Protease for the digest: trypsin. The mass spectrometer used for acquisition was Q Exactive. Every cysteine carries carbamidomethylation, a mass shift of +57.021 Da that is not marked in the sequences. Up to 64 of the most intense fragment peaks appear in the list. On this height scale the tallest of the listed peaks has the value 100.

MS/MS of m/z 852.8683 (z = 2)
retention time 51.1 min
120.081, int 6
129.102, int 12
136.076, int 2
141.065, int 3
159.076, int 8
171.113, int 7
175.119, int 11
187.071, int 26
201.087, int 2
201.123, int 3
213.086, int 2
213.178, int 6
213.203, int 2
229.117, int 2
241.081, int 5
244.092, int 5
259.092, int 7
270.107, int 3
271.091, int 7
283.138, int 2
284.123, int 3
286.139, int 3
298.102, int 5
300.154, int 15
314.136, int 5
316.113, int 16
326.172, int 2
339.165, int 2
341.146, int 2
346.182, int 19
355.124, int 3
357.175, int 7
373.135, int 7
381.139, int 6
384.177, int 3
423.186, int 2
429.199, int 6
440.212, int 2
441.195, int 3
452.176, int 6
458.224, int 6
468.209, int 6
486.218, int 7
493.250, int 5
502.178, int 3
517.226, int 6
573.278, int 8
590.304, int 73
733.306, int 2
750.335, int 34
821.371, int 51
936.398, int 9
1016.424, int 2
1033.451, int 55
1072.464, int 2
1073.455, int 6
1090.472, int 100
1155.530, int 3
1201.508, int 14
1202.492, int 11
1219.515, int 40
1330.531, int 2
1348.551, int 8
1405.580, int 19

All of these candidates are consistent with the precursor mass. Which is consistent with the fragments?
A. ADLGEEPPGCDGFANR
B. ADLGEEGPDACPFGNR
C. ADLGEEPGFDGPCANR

B, peptide ADLGEEGPDACPFGNR. Matches (b and y ions) = 9 for A, 17 for B and 10 for C.

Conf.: 99%
Identified fragments:
- y(10), 1090.472
- y(5), 590.304
- y(9), 1033.451
- y(7), 821.371
- y(11), 1219.515
- y(6), 750.335
- b(2), 187.071
- y(3), 346.182
- y(13), 1405.580
- int GEE, 316.113
- b(3), 300.154
- y(11)-H2O, 1201.508
- y(11)-NH3, 1202.492
- y(1), 175.119
- y(8), 936.398
- a(2), 159.076
- y(12), 1348.551
- y(5)-NH3, 573.278
- int GEEG, 373.135
- b(5), 486.218
- b(4), 357.175
- int LG, 171.113
- int EE, 259.092
- int LGEE, 429.199
- b(5)-H2O, 468.209
- a(5), 458.224
- imm. F, 120.081
- y(10)-NH3, 1073.455
- y(9)++, 517.226
- int EE-H2O, 241.081
- int GEE-H2O, 298.102
- y(4), 493.250
- int EGP, 284.123
- int GPD, 270.107
- int DL-CO, 201.123
- int DLG, 286.139
- int DL, 229.117
- y(6)-NH3, 733.306
- int GPDA, 341.146
- y(10)-H2O, 1072.464
- b(4)-H2O, 339.165
- int PD, 213.086
- y(9)-NH3, 1016.424